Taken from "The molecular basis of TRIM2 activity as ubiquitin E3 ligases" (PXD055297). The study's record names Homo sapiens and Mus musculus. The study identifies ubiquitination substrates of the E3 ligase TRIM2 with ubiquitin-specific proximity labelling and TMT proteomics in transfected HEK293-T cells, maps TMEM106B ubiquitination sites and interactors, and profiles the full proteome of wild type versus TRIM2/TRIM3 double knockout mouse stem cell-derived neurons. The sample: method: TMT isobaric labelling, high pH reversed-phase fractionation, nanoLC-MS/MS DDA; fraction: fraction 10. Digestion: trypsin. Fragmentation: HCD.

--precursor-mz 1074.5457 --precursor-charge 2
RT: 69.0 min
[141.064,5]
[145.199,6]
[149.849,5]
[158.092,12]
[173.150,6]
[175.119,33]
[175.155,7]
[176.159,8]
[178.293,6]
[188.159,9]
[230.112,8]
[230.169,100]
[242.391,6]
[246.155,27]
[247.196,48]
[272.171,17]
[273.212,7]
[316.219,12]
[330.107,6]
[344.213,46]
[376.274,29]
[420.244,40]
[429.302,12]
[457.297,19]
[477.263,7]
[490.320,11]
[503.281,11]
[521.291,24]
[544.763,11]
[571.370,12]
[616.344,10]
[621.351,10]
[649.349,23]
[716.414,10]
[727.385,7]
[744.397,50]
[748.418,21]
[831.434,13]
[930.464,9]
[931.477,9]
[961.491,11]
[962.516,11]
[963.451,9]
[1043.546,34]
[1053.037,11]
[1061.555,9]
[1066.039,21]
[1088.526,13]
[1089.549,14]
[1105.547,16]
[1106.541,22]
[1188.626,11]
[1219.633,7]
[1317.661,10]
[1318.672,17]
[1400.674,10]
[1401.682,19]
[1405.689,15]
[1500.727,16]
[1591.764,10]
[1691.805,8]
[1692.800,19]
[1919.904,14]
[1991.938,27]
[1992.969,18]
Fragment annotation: y1 +R 175.119; y8 961.491; y10 +QV 1188.626; y11 +E 1317.661; y15 1691.805; b1 +(tmt)-N 344.213; b2 +I 457.297; b5 +TGT 716.414; b6 +D 831.434; b8 +EQ 1088.526; y1-NH3 158.092; a1 316.219; a2 429.302; p-NH3^2 1066.039; whole tag 230.169
Plausible peptides:
1. (tmt)-NITGTDEQVQQAMQSLR - 99%
Modified residues: a TMT 6/10/11-plex tag on the N-terminus | Calculated monoisotopic mass: 2147.0844 Da | Intensity explained: 30% | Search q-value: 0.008 | From protein: Pseudouridylate synthase 7 homolog (Pus7, Q91VU7) | Position in protein: 350-366 | Organism: Mus musculus | Residues whose order the peaks leave open: T3-T5, Q10-L16